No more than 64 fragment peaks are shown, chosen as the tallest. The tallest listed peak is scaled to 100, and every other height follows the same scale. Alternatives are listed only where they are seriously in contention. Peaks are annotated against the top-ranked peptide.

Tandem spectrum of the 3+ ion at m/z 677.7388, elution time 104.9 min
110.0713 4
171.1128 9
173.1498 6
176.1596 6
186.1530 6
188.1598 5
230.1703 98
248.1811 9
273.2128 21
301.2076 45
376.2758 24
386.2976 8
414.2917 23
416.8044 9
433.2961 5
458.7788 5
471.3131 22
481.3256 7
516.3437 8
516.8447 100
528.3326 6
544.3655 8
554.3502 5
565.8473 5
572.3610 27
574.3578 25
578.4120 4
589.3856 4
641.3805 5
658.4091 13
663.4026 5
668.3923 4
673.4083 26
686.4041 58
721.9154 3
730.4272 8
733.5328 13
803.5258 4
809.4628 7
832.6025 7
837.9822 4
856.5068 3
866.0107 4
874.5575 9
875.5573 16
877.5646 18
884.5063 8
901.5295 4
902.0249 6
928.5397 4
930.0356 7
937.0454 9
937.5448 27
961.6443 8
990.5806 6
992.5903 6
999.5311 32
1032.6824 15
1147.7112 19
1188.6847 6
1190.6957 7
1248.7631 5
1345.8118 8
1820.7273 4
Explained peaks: y1+ 376.2758 | y2+ 733.5328 | y3+ 832.6025 | y3++ 416.8044 | y4+ 961.6443 | y4++ 481.3256 | y5+ 1032.6824 | y5++ 516.8447 | y6+ 1147.7112 | y6++ 574.3578 | y7+ 1248.7631 | y8+ 1345.8118 | y8++ 673.4083 | y9++ 730.4272 | y11++ 809.4628 | y12++ 866.0107 | b1+ 301.2076 | b2+ 414.2917 | b3+ 471.3131 | b4+ 572.3610 | b5+ 686.4041 | b7+ 884.5063 | b8+ 999.5311 | y6-NH3++ 565.8473 | y9-NH3++ 721.9154 | b4-H2O+ 554.3502 | b5-H2O+ 668.3923 | a1+ 273.2128 | a2+ 386.2976 | a4+ 544.3655 | a5+ 658.4091 | a7+ 856.5068 | int. LG 171.1128 | cleaved tag 230.1703
First choice: (tmt)-ALGTNPTN(deam)AEVK(tmt)K(tmt) (near certain)
Molecular formula: C81[13C]12H158N19[15N]3O27
Calculated monoisotopic mass: 2030.1980 Da
Error: -1.7 ppm
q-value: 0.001
Residues whose order the peaks leave open: none

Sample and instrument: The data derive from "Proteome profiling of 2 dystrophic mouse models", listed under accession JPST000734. The origin of the sample is Mus musculus. Digestion of the proteins employed trypsin. For these measurements the instrument was Q Exactive and fragmentation was done by HCD.